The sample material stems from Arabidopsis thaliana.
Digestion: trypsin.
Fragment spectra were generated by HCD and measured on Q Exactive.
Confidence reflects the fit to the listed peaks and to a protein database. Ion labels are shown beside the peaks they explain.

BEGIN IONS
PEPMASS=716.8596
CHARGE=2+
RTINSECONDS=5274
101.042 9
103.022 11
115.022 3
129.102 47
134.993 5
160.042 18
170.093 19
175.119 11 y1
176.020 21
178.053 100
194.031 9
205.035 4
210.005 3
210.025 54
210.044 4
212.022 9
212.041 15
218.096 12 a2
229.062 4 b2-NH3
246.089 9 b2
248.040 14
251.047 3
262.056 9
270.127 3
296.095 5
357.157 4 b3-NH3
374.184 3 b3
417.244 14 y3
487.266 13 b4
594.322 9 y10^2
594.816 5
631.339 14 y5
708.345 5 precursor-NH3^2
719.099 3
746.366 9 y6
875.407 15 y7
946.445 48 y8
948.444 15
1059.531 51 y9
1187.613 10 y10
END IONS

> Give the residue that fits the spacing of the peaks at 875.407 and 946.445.
It works out to 71.038, which fits alanine (A) (residue mass 71.037).

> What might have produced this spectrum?
NMKLAEDVDLER [confident]

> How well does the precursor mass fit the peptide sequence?
Theoretical m/z 716.8587; mass error +1.3 ppm.